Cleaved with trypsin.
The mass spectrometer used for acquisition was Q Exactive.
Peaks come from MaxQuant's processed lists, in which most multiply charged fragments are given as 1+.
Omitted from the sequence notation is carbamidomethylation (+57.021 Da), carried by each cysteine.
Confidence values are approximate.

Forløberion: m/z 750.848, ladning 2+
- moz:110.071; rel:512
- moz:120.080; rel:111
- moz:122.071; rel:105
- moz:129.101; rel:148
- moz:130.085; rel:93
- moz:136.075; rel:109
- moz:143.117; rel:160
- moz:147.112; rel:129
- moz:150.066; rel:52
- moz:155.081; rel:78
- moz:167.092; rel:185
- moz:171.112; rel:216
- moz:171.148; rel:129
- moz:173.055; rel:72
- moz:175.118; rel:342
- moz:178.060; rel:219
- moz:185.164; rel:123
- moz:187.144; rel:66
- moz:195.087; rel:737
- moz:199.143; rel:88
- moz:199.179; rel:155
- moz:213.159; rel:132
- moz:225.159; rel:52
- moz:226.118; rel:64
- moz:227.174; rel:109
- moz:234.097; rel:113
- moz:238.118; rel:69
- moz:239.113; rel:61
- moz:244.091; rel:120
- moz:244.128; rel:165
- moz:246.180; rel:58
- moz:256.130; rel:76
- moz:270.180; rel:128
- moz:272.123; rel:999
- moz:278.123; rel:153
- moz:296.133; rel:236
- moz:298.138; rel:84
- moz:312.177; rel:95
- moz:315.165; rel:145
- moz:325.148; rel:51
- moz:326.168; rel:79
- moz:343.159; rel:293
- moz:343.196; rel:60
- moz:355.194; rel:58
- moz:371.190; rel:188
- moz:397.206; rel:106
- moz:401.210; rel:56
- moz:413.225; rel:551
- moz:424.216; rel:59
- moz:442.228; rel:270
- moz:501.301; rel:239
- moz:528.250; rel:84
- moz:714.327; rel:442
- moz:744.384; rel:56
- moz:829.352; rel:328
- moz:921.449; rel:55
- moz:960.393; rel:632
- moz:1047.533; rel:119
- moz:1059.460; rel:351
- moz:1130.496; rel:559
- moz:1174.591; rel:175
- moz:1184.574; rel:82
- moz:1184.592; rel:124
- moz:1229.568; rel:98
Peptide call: GDVVAVMDWDTHR
Confidence: 0.99
Other possibilities: none
Modified residues: none; Chemical formula: C64H97N19O21S; Calculated mass: 1499.6827 Da; Intensity explained: 56%; Backbone bonds with an ion: 11 of 12; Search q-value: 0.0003
Annotated peaks: 110.071 imm. H, 143.117 internal-VA-CO, 171.112 internal-VA, 171.148 internal-VV-CO, 173.055 b2, 175.118 y1, 199.143 internal-VV, 239.113 internal-TH, 244.128 a3, 270.180 internal-VVA, 272.123 b3, 312.177 y2, 343.196 a4, 371.190 b4, 413.225 y3, 424.216 b5-H2O, 442.228 b5, 528.250 y4, 714.327 y5, 829.352 y6, 960.393 y7, 1059.460 y8, 1130.496 y9, 1229.568 y10